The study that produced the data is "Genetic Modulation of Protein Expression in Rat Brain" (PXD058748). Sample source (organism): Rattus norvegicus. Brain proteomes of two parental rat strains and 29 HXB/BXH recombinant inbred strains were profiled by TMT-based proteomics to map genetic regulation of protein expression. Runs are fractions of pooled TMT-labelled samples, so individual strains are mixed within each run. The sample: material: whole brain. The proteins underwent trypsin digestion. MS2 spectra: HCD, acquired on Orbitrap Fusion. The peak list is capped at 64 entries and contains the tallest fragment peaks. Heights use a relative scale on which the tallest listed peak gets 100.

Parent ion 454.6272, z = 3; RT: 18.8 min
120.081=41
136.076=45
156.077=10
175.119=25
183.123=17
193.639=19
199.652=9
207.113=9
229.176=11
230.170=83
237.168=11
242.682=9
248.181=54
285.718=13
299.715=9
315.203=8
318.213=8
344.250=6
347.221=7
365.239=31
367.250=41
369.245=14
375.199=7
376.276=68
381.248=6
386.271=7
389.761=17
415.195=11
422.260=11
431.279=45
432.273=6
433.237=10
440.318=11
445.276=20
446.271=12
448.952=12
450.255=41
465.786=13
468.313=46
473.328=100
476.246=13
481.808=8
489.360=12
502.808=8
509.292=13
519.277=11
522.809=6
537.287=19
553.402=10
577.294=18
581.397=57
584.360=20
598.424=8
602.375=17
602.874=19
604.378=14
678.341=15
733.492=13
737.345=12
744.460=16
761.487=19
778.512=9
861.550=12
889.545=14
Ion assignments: 376.276 = y1 +K(tmt); 473.328 = y2 +P; 237.168 = y2 2+; 386.271 = b1 +(tmt)-R; 193.639 = b1 2+; 598.424 = b3 +VL; 299.715 = b3 2+; 761.487 = b4 +Y; 381.248 = b4 2+; 889.545 = b5 +Q; 445.276 = b5 2+; 584.360 = y3-NH3; 468.313 = b2-NH3; 581.397 = b3-NH3; 744.460 = b4-NH3; 733.492 = a4; 861.550 = a5; 448.952 = parent-NH3 3+; 136.076 = immonium Y; 230.170 = intact tag
Possible peptides:
#1 (tmt)-RVLYQPK(tmt)	95%
Explained intensity: 45%; Bond coverage: 5 of 6; Observed mass: 1360.860 Da; Order taken from the database: V2-L3